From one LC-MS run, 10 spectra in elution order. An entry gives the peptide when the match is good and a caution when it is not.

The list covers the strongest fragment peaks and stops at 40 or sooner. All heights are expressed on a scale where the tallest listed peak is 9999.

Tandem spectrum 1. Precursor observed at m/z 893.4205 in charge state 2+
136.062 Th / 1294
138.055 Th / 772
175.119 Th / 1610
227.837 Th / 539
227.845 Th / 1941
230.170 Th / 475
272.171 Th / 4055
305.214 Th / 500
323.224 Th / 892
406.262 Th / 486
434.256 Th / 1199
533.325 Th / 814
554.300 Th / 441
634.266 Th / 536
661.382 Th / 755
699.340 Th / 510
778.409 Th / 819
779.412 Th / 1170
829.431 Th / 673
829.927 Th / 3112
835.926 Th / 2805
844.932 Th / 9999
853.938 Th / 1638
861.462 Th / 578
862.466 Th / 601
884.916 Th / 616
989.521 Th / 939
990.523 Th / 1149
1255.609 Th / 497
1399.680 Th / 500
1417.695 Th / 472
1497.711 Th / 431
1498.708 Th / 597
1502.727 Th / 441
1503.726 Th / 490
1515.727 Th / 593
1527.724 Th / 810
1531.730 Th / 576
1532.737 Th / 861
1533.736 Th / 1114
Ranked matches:
#1 (+304.21)-EVQAEQPSSSS(+79.97)PR: 0.75
#2 (+304.21)-EVQAEQPS(+79.97)SSSPR: 0.10
#3 (+304.21)-EVQAEQPSS(+79.97)SSPR: 0.05
#4 (+304.21)-EVQAEQPSSS(+79.97)SPR: 0.05
The site of the modification is ambiguous.
Protein: RNA-binding motif protein, X-linked 2 (RBMX2, Q9Y388); Protein's organism: Homo sapiens
Fragment matches, taking the likeliest candidate:
136.062 Th / 1294 unassigned
138.055 Th / 772 unassigned
175.119 Th / 1610 y1
227.837 Th / 539 unassigned
227.845 Th / 1941 unassigned
230.170 Th / 475 unassigned
272.171 Th / 4055 y2
305.214 Th / 500 tag ion
323.224 Th / 892 unassigned
406.262 Th / 486 a1
434.256 Th / 1199 b1
533.325 Th / 814 b2
554.300 Th / 441 unassigned
634.266 Th / 536 unassigned
661.382 Th / 755 b3
699.340 Th / 510 y7-H3PO4
778.409 Th / 819 unassigned
779.412 Th / 1170 unassigned
829.431 Th / 673 unassigned
829.927 Th / 3112 unassigned
835.926 Th / 2805 unassigned
844.932 Th / 9999 unassigned
853.938 Th / 1638 unassigned
861.462 Th / 578 b5
862.466 Th / 601 b5 isotope
884.916 Th / 616 unassigned
989.521 Th / 939 b6
990.523 Th / 1149 b6 isotope
1255.609 Th / 497 unassigned
1399.680 Th / 500 unassigned
1417.695 Th / 472 unassigned
1497.711 Th / 431 unassigned
1498.708 Th / 597 unassigned
1502.727 Th / 441 unassigned
1503.726 Th / 490 unassigned
1515.727 Th / 593 unassigned
1527.724 Th / 810 unassigned
1531.730 Th / 576 unassigned
1532.737 Th / 861 unassigned
1533.736 Th / 1114 unassigned

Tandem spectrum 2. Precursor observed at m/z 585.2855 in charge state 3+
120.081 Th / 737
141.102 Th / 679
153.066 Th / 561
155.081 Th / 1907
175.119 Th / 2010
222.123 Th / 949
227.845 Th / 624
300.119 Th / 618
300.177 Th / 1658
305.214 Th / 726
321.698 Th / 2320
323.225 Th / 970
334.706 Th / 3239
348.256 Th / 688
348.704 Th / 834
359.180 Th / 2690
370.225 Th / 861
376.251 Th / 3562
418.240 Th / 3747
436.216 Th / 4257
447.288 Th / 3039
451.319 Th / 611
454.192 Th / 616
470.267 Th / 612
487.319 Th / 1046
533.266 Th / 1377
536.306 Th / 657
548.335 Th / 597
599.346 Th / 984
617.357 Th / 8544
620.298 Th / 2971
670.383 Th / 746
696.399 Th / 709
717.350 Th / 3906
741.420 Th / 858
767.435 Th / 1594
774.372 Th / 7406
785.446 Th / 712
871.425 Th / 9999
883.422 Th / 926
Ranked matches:
#1 (+304.21)-AATS(+79.97)PAPGPSDATAR: 0.98
Elemental formula: C64[13C]7H118N19[15N]2O28P; Calculated mass: 1752.8368 Da; Protein: Zinc finger CCCH domain-containing protein 3 (ZC3H3, Q8IXZ2); Protein's organism: Homo sapiens
Fragment matches:
120.081 Th / 737 unassigned
141.102 Th / 679 unassigned
153.066 Th / 561 unassigned
155.081 Th / 1907 int PG
175.119 Th / 2010 y1
222.123 Th / 949 unassigned
227.845 Th / 624 unassigned
300.119 Th / 618 int PSD
300.177 Th / 1658 unassigned
305.214 Th / 726 tag ion
321.698 Th / 2320 unassigned
323.225 Th / 970 unassigned
334.706 Th / 3239 unassigned
348.256 Th / 688 a1
348.704 Th / 834 unassigned
359.180 Th / 2690 y7(2+)
370.225 Th / 861 unassigned
376.251 Th / 3562 b1
418.240 Th / 3747 y4
436.216 Th / 4257 y9(2+)
447.288 Th / 3039 b2
451.319 Th / 611 unassigned
454.192 Th / 616 int PGPSD
470.267 Th / 612 unassigned
487.319 Th / 1046 unassigned
533.266 Th / 1377 y5
536.306 Th / 657 unassigned
548.335 Th / 597 b3
599.346 Th / 984 unassigned
617.357 Th / 8544 b4-H3PO4
620.298 Th / 2971 y6
670.383 Th / 746 unassigned
696.399 Th / 709 unassigned
717.350 Th / 3906 y7
741.420 Th / 858 unassigned
767.435 Th / 1594 unassigned
774.372 Th / 7406 y8
785.446 Th / 712 b6-H3PO4
871.425 Th / 9999 y9
883.422 Th / 926 b6

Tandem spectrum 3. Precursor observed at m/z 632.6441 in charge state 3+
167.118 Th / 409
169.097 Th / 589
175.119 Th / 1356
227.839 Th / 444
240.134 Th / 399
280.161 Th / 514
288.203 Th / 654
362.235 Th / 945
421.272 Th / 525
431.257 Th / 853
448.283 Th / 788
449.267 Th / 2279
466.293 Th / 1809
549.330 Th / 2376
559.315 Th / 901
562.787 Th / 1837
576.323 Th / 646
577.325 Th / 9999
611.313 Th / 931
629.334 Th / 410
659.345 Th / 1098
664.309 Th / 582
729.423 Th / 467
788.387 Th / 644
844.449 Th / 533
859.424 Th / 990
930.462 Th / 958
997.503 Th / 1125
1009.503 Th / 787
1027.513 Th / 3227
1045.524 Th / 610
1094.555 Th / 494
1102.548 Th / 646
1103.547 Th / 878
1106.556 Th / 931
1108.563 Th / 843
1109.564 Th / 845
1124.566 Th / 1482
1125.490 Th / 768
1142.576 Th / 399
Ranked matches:
#1 (+304.21)-GSQPPPAAESQSS(+79.97)LR: 0.35
#2 (+304.21)-GSQPPPAAES(+79.97)QSSLR: 0.35
#3 (+304.21)-GSQPPPAAESQS(+79.97)SLR: 0.30
The site of the modification is ambiguous.
Protein: Band 4.1-like protein 2 (EPB41L2, O43491); Protein's organism: Homo sapiens
Fragment matches, taking the likeliest candidate:
167.118 Th / 409 unassigned
169.097 Th / 589 int PA
175.119 Th / 1356 y1
227.839 Th / 444 unassigned
240.134 Th / 399 int PAA
280.161 Th / 514 unassigned
288.203 Th / 654 y2
362.235 Th / 945 b1
421.272 Th / 525 a2
431.257 Th / 853 b2-H2O
448.283 Th / 788 unassigned
449.267 Th / 2279 b2
466.293 Th / 1809 unassigned
549.330 Th / 2376 a3
559.315 Th / 901 b3-H2O
562.787 Th / 1837 y11-H3PO4(2+)
576.323 Th / 646 unassigned
577.325 Th / 9999 b3
611.313 Th / 931 y12-H3PO4(2+)
629.334 Th / 410 unassigned
659.345 Th / 1098 y6-H3PO4
664.309 Th / 582 unassigned
729.423 Th / 467 unassigned
788.387 Th / 644 y7-H3PO4
844.449 Th / 533 unassigned
859.424 Th / 990 y8-H3PO4
930.462 Th / 958 y9-H3PO4
997.503 Th / 1125 unassigned
1009.503 Th / 787 unassigned
1027.513 Th / 3227 y10-H3PO4
1045.524 Th / 610 unassigned
1094.555 Th / 494 unassigned
1102.548 Th / 646 unassigned
1103.547 Th / 878 unassigned
1106.556 Th / 931 unassigned
1108.563 Th / 843 unassigned
1109.564 Th / 845 unassigned
1124.566 Th / 1482 y11-H3PO4
1125.490 Th / 768 y10
1142.576 Th / 399 unassigned

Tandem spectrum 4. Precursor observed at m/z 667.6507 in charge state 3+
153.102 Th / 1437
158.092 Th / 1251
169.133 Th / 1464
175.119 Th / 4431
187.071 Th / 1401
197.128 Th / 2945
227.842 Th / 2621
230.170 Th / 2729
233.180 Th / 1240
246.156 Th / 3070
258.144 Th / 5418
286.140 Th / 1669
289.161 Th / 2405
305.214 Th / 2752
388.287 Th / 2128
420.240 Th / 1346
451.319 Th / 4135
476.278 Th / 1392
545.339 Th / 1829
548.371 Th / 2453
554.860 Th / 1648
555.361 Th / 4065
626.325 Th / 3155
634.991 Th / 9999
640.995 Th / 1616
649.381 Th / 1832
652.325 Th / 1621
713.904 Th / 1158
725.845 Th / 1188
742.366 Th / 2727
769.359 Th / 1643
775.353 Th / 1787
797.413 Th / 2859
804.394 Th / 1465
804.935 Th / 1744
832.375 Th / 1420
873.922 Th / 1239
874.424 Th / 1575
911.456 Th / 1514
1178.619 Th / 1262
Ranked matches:
#1 (+304.21)-DYS(+79.97)PSRNPPEVEAR: 0.90
Elemental formula: C76[13C]7H131N22[15N]2O31P; Calculated mass: 1999.9325 Da; Protein: Fibrosin-1-like protein (FBRSL1, Q9HCM7); Protein's organism: Homo sapiens
Fragment matches:
153.102 Th / 1437 unassigned
158.092 Th / 1251 y1-NH3
169.133 Th / 1464 unassigned
175.119 Th / 4431 y1
187.071 Th / 1401 unassigned
197.128 Th / 2945 unassigned
227.842 Th / 2621 unassigned
230.170 Th / 2729 unassigned
233.180 Th / 1240 unassigned
246.156 Th / 3070 y2
258.144 Th / 5418 unassigned
286.140 Th / 1669 unassigned
289.161 Th / 2405 unassigned
305.214 Th / 2752 tag ion
388.287 Th / 2128 unassigned
420.240 Th / 1346 b1
451.319 Th / 4135 unassigned
476.278 Th / 1392 unassigned
545.339 Th / 1829 unassigned
548.371 Th / 2453 unassigned
554.860 Th / 1648 unassigned
555.361 Th / 4065 unassigned
626.325 Th / 3155 y11(2+)
634.991 Th / 9999 parent-H3PO4(3+)
640.995 Th / 1616 unassigned
649.381 Th / 1832 unassigned
652.325 Th / 1621 b3-H3PO4
713.904 Th / 1158 unassigned
725.845 Th / 1188 unassigned
742.366 Th / 2727 y13-H3PO4(2+)
769.359 Th / 1643 unassigned
775.353 Th / 1787 unassigned
797.413 Th / 2859 y7
804.394 Th / 1465 unassigned
804.935 Th / 1744 unassigned
832.375 Th / 1420 unassigned
873.922 Th / 1239 unassigned
874.424 Th / 1575 unassigned
911.456 Th / 1514 y8
1178.619 Th / 1262 unassigned

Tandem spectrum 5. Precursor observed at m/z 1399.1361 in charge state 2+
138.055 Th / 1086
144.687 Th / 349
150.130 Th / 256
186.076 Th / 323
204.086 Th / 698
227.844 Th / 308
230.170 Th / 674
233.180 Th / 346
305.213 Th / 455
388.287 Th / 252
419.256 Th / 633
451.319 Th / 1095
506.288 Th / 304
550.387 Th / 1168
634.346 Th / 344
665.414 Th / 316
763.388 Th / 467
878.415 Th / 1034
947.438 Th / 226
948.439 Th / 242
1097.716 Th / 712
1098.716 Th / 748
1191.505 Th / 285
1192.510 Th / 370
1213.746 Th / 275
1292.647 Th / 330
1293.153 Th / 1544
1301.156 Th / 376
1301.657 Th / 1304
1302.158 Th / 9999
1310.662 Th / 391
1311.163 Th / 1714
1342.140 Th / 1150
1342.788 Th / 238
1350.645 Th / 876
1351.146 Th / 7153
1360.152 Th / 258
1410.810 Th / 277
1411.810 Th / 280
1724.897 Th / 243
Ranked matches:
#1 (+304.21)-NSQEDS(+79.97)EDS(+79.97)EDK(+304.21)DVK(+304.21): 0.99
Elemental formula: C90[13C]21H182N22[15N]6O50P2; Calculated mass: 2796.2561 Da; Protein: Nuclear ubiquitous casein and cyclin-dependent kinase substrate 1 (NUCKS1, Q9H1E3); Protein's organism: Homo sapiens
Fragment matches:
138.055 Th / 1086 unassigned
144.687 Th / 349 unassigned
150.130 Th / 256 unassigned
186.076 Th / 323 unassigned
204.086 Th / 698 unassigned
227.844 Th / 308 unassigned
230.170 Th / 674 unassigned
233.180 Th / 346 unassigned
305.213 Th / 455 tag ion
388.287 Th / 252 unassigned
419.256 Th / 633 b1
451.319 Th / 1095 y1
506.288 Th / 304 b2
550.387 Th / 1168 y2
634.346 Th / 344 b3
665.414 Th / 316 y3
763.388 Th / 467 b4
878.415 Th / 1034 b5
947.438 Th / 226 b6-H3PO4
948.439 Th / 242 b6-H3PO4 isotope
1097.716 Th / 712 y4
1098.716 Th / 748 y4 isotope
1191.505 Th / 285 b8-H3PO4
1192.510 Th / 370 b8-H3PO4 isotope
1213.746 Th / 275 unassigned
1292.647 Th / 330 unassigned
1293.153 Th / 1544 unassigned
1301.156 Th / 376 unassigned
1301.657 Th / 1304 unassigned
1302.158 Th / 9999 unassigned
1310.662 Th / 391 unassigned
1311.163 Th / 1714 unassigned
1342.140 Th / 1150 unassigned
1342.788 Th / 238 unassigned
1350.645 Th / 876 unassigned
1351.146 Th / 7153 unassigned
1360.152 Th / 258 unassigned
1410.810 Th / 277 y7-H3PO4
1411.810 Th / 280 y7-H3PO4 isotope
1724.897 Th / 243 unassigned

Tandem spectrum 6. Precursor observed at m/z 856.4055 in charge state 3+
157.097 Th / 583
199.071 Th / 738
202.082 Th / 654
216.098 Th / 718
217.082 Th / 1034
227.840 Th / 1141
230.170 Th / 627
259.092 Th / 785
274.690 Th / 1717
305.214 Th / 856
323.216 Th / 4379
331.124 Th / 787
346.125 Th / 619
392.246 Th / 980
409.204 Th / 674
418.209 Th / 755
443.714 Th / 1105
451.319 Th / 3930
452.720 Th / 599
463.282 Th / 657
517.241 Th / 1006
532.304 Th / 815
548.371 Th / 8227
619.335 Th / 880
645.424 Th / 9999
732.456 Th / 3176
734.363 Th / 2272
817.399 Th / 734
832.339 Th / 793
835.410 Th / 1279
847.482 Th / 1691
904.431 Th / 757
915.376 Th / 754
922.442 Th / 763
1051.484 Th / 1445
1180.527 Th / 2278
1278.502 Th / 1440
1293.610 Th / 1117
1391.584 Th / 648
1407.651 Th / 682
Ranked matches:
#1 (+304.21)-SAS(+79.97)SDTSEELNSQDSPPK(+304.21): 0.75
#2 (+304.21)-SASS(+79.97)DTSEELNSQDSPPK(+304.21): 0.20
The site of the modification is ambiguous.
Protein: Na(+)/H(+) exchange regulatory cofactor NHE-RF1 (NHERF1, O14745); Protein's organism: Homo sapiens
Fragment matches, taking the likeliest candidate:
157.097 Th / 583 unassigned
199.071 Th / 738 int DT-H2O
202.082 Th / 654 int NS
216.098 Th / 718 int SQ
217.082 Th / 1034 int DT
227.840 Th / 1141 unassigned
230.170 Th / 627 unassigned
259.092 Th / 785 int EE
274.690 Th / 1717 y2(2+)
305.214 Th / 856 tag ion
323.216 Th / 4379 y3(2+)
331.124 Th / 787 int SQD
346.125 Th / 619 int SEE
392.246 Th / 980 b1
409.204 Th / 674 unassigned
418.209 Th / 755 unassigned
443.714 Th / 1105 unassigned
451.319 Th / 3930 y1
452.720 Th / 599 unassigned
463.282 Th / 657 b2
517.241 Th / 1006 unassigned
532.304 Th / 815 b3-H3PO4
548.371 Th / 8227 y2
619.335 Th / 880 b4-H3PO4
645.424 Th / 9999 y3
732.456 Th / 3176 y4
734.363 Th / 2272 b5-H3PO4
817.399 Th / 734 unassigned
832.339 Th / 793 b5
835.410 Th / 1279 b6-H3PO4
847.482 Th / 1691 y5
904.431 Th / 757 unassigned
915.376 Th / 754 b6-H2O
922.442 Th / 763 b7-H3PO4
1051.484 Th / 1445 b8-H3PO4
1180.527 Th / 2278 b9-H3PO4
1278.502 Th / 1440 b9
1293.610 Th / 1117 b10-H3PO4
1391.584 Th / 648 b10
1407.651 Th / 682 b11-H3PO4

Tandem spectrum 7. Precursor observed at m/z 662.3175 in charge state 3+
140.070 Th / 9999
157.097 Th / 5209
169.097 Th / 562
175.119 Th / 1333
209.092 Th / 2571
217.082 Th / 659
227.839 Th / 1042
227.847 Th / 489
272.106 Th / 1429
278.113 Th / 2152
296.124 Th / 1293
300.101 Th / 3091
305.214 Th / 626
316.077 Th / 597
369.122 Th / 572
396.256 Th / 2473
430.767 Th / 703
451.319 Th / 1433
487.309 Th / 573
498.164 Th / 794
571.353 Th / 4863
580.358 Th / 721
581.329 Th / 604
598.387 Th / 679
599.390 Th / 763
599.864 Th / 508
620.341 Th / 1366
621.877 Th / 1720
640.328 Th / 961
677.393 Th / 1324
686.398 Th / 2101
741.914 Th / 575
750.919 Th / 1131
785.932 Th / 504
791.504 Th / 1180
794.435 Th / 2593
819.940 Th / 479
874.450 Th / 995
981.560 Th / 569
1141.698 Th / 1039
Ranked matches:
#1 (+42.01)-PC(+57.02)SEETPAIS(+79.97)PSK(+304.21)R: 0.99
Elemental formula: C74[13C]7H135N20[15N]2O31PS; Calculated mass: 1983.9297 Da; Protein: Isoform 2 of Deoxyuridine 5'-triphosphate nucleotidohydrolase, mitochondrial (DUT, P33316-2); Protein's organism: Homo sapiens
Fragment matches:
140.070 Th / 9999 b1
157.097 Th / 5209 unassigned
169.097 Th / 562 int PA
175.119 Th / 1333 y1
209.092 Th / 2571 unassigned
217.082 Th / 659 int SE
227.839 Th / 1042 unassigned
227.847 Th / 489 unassigned
272.106 Th / 1429 a2
278.113 Th / 2152 unassigned
296.124 Th / 1293 unassigned
300.101 Th / 3091 b2
305.214 Th / 626 tag ion
316.077 Th / 597 unassigned
369.122 Th / 572 b3-H2O
396.256 Th / 2473 y4(2+)
430.767 Th / 703 y5-H3PO4(2+)
451.319 Th / 1433 unassigned
487.309 Th / 573 y6-H3PO4(2+)
498.164 Th / 794 b4-H2O
571.353 Th / 4863 y8-H3PO4(2+)
580.358 Th / 721 unassigned
581.329 Th / 604 unassigned
598.387 Th / 679 unassigned
599.390 Th / 763 unassigned
599.864 Th / 508 unassigned
620.341 Th / 1366 y8(2+)
621.877 Th / 1720 y9-H3PO4(2+)
640.328 Th / 961 unassigned
677.393 Th / 1324 unassigned
686.398 Th / 2101 y10-H3PO4(2+)
741.914 Th / 575 unassigned
750.919 Th / 1131 y11-H3PO4(2+)
785.932 Th / 504 unassigned
791.504 Th / 1180 y4
794.435 Th / 2593 y12-H3PO4(2+)
819.940 Th / 479 unassigned
874.450 Th / 995 y13-H3PO4(2+)
981.560 Th / 569 unassigned
1141.698 Th / 1039 y8-H3PO4

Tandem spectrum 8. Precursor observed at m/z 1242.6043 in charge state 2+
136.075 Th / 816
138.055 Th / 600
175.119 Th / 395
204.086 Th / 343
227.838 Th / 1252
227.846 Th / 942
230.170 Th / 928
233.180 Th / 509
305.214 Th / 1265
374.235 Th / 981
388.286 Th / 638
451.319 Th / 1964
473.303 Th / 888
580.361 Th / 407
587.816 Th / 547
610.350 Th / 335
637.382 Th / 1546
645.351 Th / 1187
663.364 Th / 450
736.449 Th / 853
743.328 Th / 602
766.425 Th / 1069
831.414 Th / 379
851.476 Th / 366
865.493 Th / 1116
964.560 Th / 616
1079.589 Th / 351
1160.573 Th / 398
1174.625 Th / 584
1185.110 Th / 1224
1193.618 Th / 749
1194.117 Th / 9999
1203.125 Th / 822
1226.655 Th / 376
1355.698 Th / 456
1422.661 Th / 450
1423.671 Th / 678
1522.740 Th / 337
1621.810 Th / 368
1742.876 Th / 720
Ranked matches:
#1 (+304.21)-S(+79.97)VGDGETVEFDVVEGEK(+304.21): 0.99
Elemental formula: C92[13C]14H169N20[15N]4O41P; Calculated mass: 2483.1966 Da
Fragment matches:
136.075 Th / 816 unassigned
138.055 Th / 600 unassigned
175.119 Th / 395 unassigned
204.086 Th / 343 unassigned
227.838 Th / 1252 unassigned
227.846 Th / 942 unassigned
230.170 Th / 928 unassigned
233.180 Th / 509 unassigned
305.214 Th / 1265 tag ion
374.235 Th / 981 unassigned
388.286 Th / 638 unassigned
451.319 Th / 1964 y1
473.303 Th / 888 b2-H3PO4
580.361 Th / 407 y2
587.816 Th / 547 unassigned
610.350 Th / 335 unassigned
637.382 Th / 1546 y3
645.351 Th / 1187 b4-H3PO4
663.364 Th / 450 unassigned
736.449 Th / 853 unassigned
743.328 Th / 602 b4
766.425 Th / 1069 y4
831.414 Th / 379 b6-H3PO4
851.476 Th / 366 unassigned
865.493 Th / 1116 y5
964.560 Th / 616 y6
1079.589 Th / 351 y7
1160.573 Th / 398 b9-H3PO4
1174.625 Th / 584 unassigned
1185.110 Th / 1224 unassigned
1193.618 Th / 749 parent-H3PO4(2+)
1194.117 Th / 9999 unassigned
1203.125 Th / 822 unassigned
1226.655 Th / 376 y8
1355.698 Th / 456 y9
1422.661 Th / 450 b11-H3PO4
1423.671 Th / 678 b11-H3PO4 isotope
1522.740 Th / 337 unassigned
1621.810 Th / 368 unassigned
1742.876 Th / 720 unassigned

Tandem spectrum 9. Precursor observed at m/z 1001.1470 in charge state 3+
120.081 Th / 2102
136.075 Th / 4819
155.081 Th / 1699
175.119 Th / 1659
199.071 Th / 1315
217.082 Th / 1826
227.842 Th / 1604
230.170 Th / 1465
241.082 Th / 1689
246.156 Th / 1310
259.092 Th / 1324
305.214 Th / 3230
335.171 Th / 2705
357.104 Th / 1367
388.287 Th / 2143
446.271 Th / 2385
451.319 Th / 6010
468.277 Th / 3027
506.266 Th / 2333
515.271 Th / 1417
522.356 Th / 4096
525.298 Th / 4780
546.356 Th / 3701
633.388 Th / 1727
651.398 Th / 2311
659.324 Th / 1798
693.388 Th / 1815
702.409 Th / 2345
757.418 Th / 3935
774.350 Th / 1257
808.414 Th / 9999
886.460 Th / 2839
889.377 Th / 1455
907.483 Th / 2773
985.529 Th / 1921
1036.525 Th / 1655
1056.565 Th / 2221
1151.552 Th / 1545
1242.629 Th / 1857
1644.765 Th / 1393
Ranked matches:
#1 (+304.21)-IQSS(+79.97)PM(+15.99)TVISEGEGEAVEPVDSIAR: 0.90
#2 (+304.21)-IQSSPM(+15.99)T(+79.97)VISEGEGEAVEPVDSIAR: 0.05
The site of the modification is ambiguous.
Elemental formula: C117[13C]7H207N30[15N]2O49PS; Calculated mass: 3000.4324 Da; Protein: NHS-like protein 1 (NHSL1, Q5SYE7); Protein's organism: Homo sapiens
Fragment matches, taking the likeliest candidate:
120.081 Th / 2102 unassigned
136.075 Th / 4819 unassigned
155.081 Th / 1699 unassigned
175.119 Th / 1659 y1
199.071 Th / 1315 unassigned
217.082 Th / 1826 unassigned
227.842 Th / 1604 unassigned
230.170 Th / 1465 unassigned
241.082 Th / 1689 unassigned
246.156 Th / 1310 y2
259.092 Th / 1324 unassigned
305.214 Th / 3230 tag ion
335.171 Th / 2705 unassigned
357.104 Th / 1367 unassigned
388.287 Th / 2143 unassigned
446.271 Th / 2385 y4
451.319 Th / 6010 unassigned
468.277 Th / 3027 unassigned
506.266 Th / 2333 unassigned
515.271 Th / 1417 unassigned
522.356 Th / 4096 unassigned
525.298 Th / 4780 unassigned
546.356 Th / 3701 b2
633.388 Th / 1727 b3
651.398 Th / 2311 unassigned
659.324 Th / 1798 unassigned
693.388 Th / 1815 unassigned
702.409 Th / 2345 b4-H3PO4
757.418 Th / 3935 y7
774.350 Th / 1257 unassigned
808.414 Th / 9999 unassigned
886.460 Th / 2839 y8
889.377 Th / 1455 unassigned
907.483 Th / 2773 unassigned
985.529 Th / 1921 y9
1036.525 Th / 1655 unassigned
1056.565 Th / 2221 y10
1151.552 Th / 1545 unassigned
1242.629 Th / 1857 y12
1644.765 Th / 1393 y16

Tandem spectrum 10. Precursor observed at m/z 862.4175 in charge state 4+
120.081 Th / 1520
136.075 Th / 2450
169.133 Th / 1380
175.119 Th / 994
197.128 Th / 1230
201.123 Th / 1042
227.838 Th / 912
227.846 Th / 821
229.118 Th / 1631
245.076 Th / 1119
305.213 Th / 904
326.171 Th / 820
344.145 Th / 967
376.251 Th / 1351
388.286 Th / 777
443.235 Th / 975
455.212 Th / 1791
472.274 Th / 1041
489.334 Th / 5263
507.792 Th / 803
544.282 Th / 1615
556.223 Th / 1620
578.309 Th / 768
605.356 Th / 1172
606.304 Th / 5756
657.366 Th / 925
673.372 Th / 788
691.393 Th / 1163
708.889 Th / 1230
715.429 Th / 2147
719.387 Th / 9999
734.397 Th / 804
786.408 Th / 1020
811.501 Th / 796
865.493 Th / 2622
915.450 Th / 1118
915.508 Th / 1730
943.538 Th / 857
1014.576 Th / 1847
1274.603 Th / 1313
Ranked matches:
#1 (+304.21)-DGELPVEDDIDLS(+79.97)DVELDDLGK(+304.21)DEL: 0.60
Fragment matches:
120.081 Th / 1520 unassigned
136.075 Th / 2450 unassigned
169.133 Th / 1380 unassigned
175.119 Th / 994 unassigned
197.128 Th / 1230 unassigned
201.123 Th / 1042 unassigned
227.838 Th / 912 unassigned
227.846 Th / 821 unassigned
229.118 Th / 1631 unassigned
245.076 Th / 1119 unassigned
305.213 Th / 904 tag ion
326.171 Th / 820 int PVE
344.145 Th / 967 int VED
376.251 Th / 1351 unassigned
388.286 Th / 777 unassigned
443.235 Th / 975 unassigned
455.212 Th / 1791 unassigned
472.274 Th / 1041 unassigned
489.334 Th / 5263 unassigned
507.792 Th / 803 unassigned
544.282 Th / 1615 unassigned
556.223 Th / 1620 int PVEDD
578.309 Th / 768 a3
605.356 Th / 1172 int GK(+304.21)D
606.304 Th / 5756 b3
657.366 Th / 925 unassigned
673.372 Th / 788 unassigned
691.393 Th / 1163 a4
708.889 Th / 1230 unassigned
715.429 Th / 2147 unassigned
719.387 Th / 9999 b4
734.397 Th / 804 int GK(+304.21)DE
786.408 Th / 1020 unassigned
811.501 Th / 796 unassigned
865.493 Th / 2622 y5
915.450 Th / 1118 unassigned
915.508 Th / 1730 b6
943.538 Th / 857 unassigned
1014.576 Th / 1847 unassigned
1274.603 Th / 1313 b9

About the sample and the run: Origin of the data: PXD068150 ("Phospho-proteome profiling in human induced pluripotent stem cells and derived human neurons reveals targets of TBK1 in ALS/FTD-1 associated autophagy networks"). Sample species: Homo sapiens. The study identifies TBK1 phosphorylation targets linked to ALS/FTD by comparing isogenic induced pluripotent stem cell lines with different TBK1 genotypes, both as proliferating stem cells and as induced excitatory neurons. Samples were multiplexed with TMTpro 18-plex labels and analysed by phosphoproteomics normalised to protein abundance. Recorded for this sample: method: TMTpro 18-plex, Orbitrap HCD MS2. The enzyme used for digestion was trypsin. Which fragmentation method? HCD.